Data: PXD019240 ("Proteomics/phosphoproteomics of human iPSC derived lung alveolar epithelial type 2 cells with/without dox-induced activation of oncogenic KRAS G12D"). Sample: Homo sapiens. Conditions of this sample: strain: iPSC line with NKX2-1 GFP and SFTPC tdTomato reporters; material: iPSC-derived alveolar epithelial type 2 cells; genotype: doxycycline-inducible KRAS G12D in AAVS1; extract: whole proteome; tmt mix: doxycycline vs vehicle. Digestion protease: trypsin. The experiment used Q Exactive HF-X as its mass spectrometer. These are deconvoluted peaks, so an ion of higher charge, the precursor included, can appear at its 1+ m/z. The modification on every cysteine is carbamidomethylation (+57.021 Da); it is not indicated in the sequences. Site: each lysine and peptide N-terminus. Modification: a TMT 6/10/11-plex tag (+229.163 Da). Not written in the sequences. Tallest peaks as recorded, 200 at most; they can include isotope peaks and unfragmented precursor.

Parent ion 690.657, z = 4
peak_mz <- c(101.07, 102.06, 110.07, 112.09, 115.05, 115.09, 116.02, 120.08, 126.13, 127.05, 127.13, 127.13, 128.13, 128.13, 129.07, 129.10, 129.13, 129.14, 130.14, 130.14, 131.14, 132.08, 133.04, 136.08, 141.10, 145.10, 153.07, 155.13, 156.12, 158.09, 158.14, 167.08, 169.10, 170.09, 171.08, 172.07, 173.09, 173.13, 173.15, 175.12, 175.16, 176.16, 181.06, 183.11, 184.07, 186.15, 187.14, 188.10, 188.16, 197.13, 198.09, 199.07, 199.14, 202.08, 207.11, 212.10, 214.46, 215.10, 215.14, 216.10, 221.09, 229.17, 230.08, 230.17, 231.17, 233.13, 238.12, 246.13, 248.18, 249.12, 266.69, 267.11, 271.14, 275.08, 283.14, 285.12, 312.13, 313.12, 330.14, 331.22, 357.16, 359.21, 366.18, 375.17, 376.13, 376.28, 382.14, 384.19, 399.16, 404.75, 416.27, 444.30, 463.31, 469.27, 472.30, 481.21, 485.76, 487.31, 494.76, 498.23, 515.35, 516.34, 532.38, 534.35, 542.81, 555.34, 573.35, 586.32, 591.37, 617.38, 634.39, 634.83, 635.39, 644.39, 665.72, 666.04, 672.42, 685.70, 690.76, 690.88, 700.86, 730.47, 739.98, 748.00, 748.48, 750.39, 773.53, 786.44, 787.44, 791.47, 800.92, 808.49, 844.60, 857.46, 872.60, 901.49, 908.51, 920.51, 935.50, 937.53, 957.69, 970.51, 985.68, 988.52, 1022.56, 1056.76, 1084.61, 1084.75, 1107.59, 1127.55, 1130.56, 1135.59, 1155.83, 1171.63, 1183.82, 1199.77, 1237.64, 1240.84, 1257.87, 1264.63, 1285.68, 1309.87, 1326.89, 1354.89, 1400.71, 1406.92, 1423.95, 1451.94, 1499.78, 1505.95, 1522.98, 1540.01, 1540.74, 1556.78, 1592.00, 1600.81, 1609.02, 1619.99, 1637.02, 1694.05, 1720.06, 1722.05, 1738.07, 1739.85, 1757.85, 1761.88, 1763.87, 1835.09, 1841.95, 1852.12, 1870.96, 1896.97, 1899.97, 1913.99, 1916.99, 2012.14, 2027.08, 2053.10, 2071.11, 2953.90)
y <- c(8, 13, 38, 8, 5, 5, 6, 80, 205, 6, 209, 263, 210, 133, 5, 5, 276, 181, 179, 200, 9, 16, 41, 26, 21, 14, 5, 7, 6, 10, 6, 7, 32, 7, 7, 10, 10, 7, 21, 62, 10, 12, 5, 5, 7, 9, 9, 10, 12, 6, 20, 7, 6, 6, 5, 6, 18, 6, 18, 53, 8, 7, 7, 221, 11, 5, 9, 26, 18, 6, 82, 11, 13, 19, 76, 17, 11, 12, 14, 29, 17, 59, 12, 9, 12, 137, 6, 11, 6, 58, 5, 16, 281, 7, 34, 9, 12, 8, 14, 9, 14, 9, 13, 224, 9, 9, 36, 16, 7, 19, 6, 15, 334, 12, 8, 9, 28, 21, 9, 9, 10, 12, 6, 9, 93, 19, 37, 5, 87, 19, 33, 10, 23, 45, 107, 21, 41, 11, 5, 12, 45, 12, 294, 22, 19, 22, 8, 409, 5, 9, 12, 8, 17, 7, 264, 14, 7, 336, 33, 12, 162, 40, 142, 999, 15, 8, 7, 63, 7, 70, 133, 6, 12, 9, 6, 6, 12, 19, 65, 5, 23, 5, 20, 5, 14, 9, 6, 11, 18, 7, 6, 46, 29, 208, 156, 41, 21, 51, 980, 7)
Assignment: SVKVIVVGNPANTNCLTASK (confidence 99%)
Chemical formula: C112[13C]12H214N29[15N]3O35S | Calculated mass: 2758.5984 Da | Organism: Homo sapiens | Precursor neutral mass: 2758.599 Da | Stretches of unproven order: S1-V2
Identified fragments: b9+ = 1354.89; b6+ = 1084.75; b8+ = 1240.84; y4+ = 635.39; b5+ = 985.68; y2+ = 463.31; reporter ion = 129.13; b7+ = 1183.82; reporter ion = 127.13; y3+ = 534.35; cleaved tag = 230.17; reporter ion = 128.13; reporter ion = 127.13; reporter ion = 126.13; reporter ion = 130.14; reporter ion = 129.14; reporter ion = 130.14; a9+ = 1326.89; y1+ = 376.28; b11+ = 1522.98; reporter ion = 128.13; b4+ = 872.60; y5+ = 748.48; NPA internal = 283.14; b11-NH3+ = 1505.95; b12+ = 1637.02; b10+ = 1451.94; NT internal = 216.10; a5+ = 957.69; immonium C(cam) = 133.04; b15+ = 2012.14; y6+ = 908.51; b3+ = 773.53; PA internal = 169.10; a4+ = 844.60; b13-H2O+ = 1720.06; a6+ = 1056.76; PA-CO internal = 141.10; NT-H2O internal = 198.09; b13+ = 1738.07; NC internal = 275.08; y7+ = 1022.56; y4-H2O+ = 617.38; b12-NH3+ = 1619.99; LT internal = 215.14; CLT-H2O internal = 357.16; a7+ = 1155.83; TA-CO internal = 145.10; NTN internal = 330.14; VGN internal = 271.14; y5-H2O+ = 730.47; a12+ = 1609.02; TNC internal = 376.13; cleaved tag 13C = 231.17; PANT internal = 384.19; NTN-H2O internal = 312.13; b14-NH3+ = 1835.09; GN internal = 172.07; TA internal = 173.09; NT-CO internal = 188.10; LT-CO internal = 187.14; CLT internal = 375.17; y3-H2O+ = 516.34; reporter ion = 131.14; PANTN internal = 498.23; b14+ = 1852.12; y9+ = 1237.64; a10+ = 1423.95; LT-H2O internal = 197.13; NP internal = 212.10; VV internal = 199.14; y16-H2O++ = 935.50; b2+ = 416.27